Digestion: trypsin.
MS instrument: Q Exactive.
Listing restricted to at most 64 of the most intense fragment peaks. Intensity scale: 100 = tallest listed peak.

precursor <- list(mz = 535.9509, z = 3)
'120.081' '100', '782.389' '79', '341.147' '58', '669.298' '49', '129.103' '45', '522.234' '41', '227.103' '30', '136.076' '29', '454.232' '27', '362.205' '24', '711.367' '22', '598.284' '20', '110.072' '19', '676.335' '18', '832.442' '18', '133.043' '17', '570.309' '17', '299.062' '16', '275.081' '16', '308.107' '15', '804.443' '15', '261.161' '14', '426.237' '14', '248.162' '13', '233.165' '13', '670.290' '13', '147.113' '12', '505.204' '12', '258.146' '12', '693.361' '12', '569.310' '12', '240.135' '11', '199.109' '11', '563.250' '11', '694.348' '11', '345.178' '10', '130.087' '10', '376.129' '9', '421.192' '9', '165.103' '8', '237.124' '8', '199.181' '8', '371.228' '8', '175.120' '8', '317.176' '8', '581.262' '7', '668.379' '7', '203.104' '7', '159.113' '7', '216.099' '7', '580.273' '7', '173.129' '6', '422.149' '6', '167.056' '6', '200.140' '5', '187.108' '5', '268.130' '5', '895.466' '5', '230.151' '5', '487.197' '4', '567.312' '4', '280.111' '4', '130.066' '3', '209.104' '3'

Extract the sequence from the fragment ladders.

Since the precursor at m/z 535.9509 has charge 3+, its neutral mass is 1604.831 Da.

y ions read from the C-terminal end; the starting point is water plus a proton (19.018):
y1 147.113: +128.095 = K
y2 248.162: +101.049 = T
y3 362.205: +114.043 = N
y4 522.234: +160.029 = C(+57.02)
y5 669.298: +147.064 = F
y6 782.389: +113.091 = L/I
y7 895.466: +113.077 = L/I
The whole peptide (MH+) lies 710.37 above the last y ion, matching a gap, left open

Take a proton (1.007) as the start and read the b series from the N-terminus:
b2 258.146: +257.139 = tentatively E + K, or R + T, order unknown
b? 598.284: +340.138 = a gap, left open
b? 711.367: +113.083 = L/I

These steps get as far as <gap 257.139><gap 340.138>LLLFC(cam)NTK, leaving the gaps open. L stands for leucine or isoleucine, which have the same mass.

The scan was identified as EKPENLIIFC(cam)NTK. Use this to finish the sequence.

257.139: EK, 257.138 by calculation
340.138: PEN, 340.138 by calculation
Total: 1604.823 Da calculated, 1604.831 Da from the precursor.

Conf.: 99%
Assignments: imm(F) (120.081), y1-H2O+ (129.103), y1-NH3+ (130.087), imm(C(cam)) (133.043), y1+ (147.113), int(PE-CO) (199.109), int(NT) (216.099), int(PE) (227.103), a2+ (230.151), int(IF-CO) (233.165), b2-H2O+ (240.135), y2+ (248.162), b2+ (258.146), int(IF) (261.161), int(C(cam)N) (275.081), int(FC(cam)-CO) (280.111), int(FC(cam)) (308.107), int(PEN) (341.147), y3-NH3+ (345.178), y3+ (362.205), int(C(cam)NT) (376.129), int(IFC(cam)) (421.192), int(FC(cam)N) (422.149), int(PENL) (454.232), y4-NH3+ (505.204), y4+ (522.234), int(PENLI) (567.312), b5-H2O+ (580.273), b5-NH3+ (581.262), b5+ (598.284), y5+ (669.298), b6-H2O+ (693.361), b6-NH3+ (694.348), b6+ (711.367), y6+ (782.389), y7+ (895.466)